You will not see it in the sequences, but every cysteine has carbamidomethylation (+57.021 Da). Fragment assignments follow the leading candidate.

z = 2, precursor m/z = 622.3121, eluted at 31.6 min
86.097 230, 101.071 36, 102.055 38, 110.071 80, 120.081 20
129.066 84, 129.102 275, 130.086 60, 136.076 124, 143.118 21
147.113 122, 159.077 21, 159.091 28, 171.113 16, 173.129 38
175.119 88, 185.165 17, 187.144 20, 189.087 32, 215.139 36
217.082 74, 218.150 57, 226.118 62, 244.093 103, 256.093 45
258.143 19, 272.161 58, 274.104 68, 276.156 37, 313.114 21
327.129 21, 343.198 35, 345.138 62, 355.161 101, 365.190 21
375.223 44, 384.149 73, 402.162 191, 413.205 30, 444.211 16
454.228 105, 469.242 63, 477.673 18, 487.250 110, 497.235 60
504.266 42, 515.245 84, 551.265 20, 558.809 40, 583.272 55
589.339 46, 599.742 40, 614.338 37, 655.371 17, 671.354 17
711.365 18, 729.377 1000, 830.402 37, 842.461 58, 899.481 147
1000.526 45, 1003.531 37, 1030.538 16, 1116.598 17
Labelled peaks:
y1 147.113
y2 276.156
y3 375.223
y4 504.266
y6 729.377
y6(2+) 365.190
y7 842.461
y8 899.481
y9 1000.526
b2 129.066
b3 244.093
b4 345.138
b5 402.162
b6 515.245
y1-18 129.102
y1-17 130.086
y2-18 258.143
y6-18 711.365
b4-18 327.129
b5-18 384.149
b6-18 497.235
a2 101.071
a6 487.250
int. GI-28 143.118
int. TG 159.077
int. GI 171.113
int. DT-28 189.087
int. DT 217.082
int. PQ 226.118
int. GDT-18 256.093
int. TGI 272.161
int. GDT 274.104
int. PQE 355.161
int. PQEV 454.228
int. PQEVE 583.272
imm(L/I) 86.097
imm(E) 102.055
Possible peptides:
- AGDTGIPQEVEK (confidence 99%)
Chemical formula: C52H86N14O21
Precursor mass error: +0.4 ppm
Explained intensity: 78%
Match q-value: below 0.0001
Measured neutral mass: 1242.610 Da

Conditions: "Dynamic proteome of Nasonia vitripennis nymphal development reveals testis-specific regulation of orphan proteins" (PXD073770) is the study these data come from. Sample from Nasonia vitripennis. The proteins had been digested by trypsin. Spectra from Q Exactive HF.